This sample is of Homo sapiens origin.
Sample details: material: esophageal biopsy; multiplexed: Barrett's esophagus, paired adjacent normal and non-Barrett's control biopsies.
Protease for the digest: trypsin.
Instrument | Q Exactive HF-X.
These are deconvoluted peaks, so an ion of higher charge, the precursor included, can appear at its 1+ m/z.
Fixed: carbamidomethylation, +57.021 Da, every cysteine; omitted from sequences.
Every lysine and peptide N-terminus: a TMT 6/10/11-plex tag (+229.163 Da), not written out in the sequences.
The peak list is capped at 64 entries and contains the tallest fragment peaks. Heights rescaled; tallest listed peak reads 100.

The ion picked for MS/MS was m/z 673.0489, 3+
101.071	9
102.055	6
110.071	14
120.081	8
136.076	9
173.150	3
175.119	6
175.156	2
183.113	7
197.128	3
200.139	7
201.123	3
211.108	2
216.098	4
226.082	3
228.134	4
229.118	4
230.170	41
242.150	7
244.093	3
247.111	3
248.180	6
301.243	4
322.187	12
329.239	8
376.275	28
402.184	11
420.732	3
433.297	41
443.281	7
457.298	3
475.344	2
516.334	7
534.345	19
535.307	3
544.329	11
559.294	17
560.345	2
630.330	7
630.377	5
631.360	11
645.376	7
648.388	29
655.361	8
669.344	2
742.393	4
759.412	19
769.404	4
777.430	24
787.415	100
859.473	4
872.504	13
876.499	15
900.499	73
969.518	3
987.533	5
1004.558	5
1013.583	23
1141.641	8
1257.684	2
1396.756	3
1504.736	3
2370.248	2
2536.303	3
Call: VNTENLLQVENTGK, 99%
Modified residues: only the fixed ones
Formula: C81[13C]8H151N21[15N]2O29
Precursor error: -0.4 ppm
Explained intensity: 79%
Bond coverage: 12 of 13
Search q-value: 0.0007
Protein: Phenazine biosynthesis-like domain-containing protein (PBLD, P30039)
Protein positions: 179-192
Order not fixed by the main ion series: E4-N5
Assigned peaks:
  787.415 b5
  900.499 b6
  230.170 whole tag
  433.297 y2
  648.388 y4
  376.275 y1
  777.430 y5
  1013.583 b7
  534.345 y3
  759.412 y5-H2O
  876.499 y6
  872.504 a6
  631.360 y4-NH3
  544.329 b3
  101.071 Imm-Q
  655.361 b4-H2O
  329.239 b1
  1141.641 b8
  443.281 b2
  242.150 internal LQ
  200.139 internal NL-CO
  516.334 a3
  102.055 Imm-E
  987.533 y7-NH3
  1004.558 y7
  630.377 y4-H2O
  769.404 b5-H2O
  228.134 internal NL
  301.243 a1
  229.118 internal VE
  216.098 internal NT
  859.473 y6-NH3
  226.082 internal EN-H2O
  244.093 internal EN
  201.123 internal VE-CO
  211.108 internal VE-H2O